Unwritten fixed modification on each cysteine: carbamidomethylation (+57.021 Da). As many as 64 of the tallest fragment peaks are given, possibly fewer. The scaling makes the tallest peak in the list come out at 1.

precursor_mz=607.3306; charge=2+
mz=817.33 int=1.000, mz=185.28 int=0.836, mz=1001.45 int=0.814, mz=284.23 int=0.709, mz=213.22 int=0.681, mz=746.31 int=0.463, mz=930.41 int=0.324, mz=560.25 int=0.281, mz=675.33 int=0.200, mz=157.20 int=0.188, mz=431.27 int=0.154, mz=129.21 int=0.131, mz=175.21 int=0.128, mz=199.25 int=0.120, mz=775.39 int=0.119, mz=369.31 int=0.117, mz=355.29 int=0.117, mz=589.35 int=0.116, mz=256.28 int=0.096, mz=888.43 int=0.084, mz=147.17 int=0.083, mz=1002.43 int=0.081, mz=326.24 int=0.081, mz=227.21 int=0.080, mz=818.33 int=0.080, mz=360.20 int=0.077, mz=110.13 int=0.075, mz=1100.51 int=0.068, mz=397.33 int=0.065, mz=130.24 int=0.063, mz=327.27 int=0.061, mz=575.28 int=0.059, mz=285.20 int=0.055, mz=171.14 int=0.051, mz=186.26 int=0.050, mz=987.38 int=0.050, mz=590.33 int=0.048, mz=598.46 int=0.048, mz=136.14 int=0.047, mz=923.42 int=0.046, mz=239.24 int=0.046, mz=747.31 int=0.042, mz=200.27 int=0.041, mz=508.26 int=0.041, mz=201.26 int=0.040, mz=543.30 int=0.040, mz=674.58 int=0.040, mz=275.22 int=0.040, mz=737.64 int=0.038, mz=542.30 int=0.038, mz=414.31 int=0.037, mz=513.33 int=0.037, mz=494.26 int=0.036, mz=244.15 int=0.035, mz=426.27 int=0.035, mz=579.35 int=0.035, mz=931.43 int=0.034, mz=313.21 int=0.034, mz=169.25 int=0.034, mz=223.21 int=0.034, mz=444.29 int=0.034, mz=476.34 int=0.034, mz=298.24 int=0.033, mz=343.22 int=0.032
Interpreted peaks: {"y1-H2O": 157.20, "y1": 175.21, "a2": 185.28, "b2": 213.22, "a3": 256.28, "b3": 284.23, "y3-NH3": 343.22, "y3": 360.20, "a4": 369.31, "b4": 397.33, "y4": 431.27, "y5-H2O": 542.30, "y5-NH3": 543.30, "y5": 560.25, "prec-H2O 2+": 598.46, "y6": 675.33, "y7": 746.31, "y7 isotope": 747.31, "y8": 817.33, "y8 isotope": 818.33, "y9": 930.41, "y9 isotope": 931.43, "y10": 1001.45, "y10 isotope": 1002.43, "y11": 1100.51}
Suggested sequence: IVAIAADEAGQR
Reliability: 0.99
Chemical formula: C51H88N16O18 | Error: +0.3 ppm | Neutral mass: 1212.647 Da | Stretches of unproven order: G10-Q11

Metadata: The sample originates from Salmonella phage SPN3US. Experimental condition: material: cells; medium: M9CA medium with glucose. The digest was prepared with trypsin. The instrument used was Orbitrap Fusion Lumos. Low-resolution MS/MS; allow 0.5 m/z on fragment masses.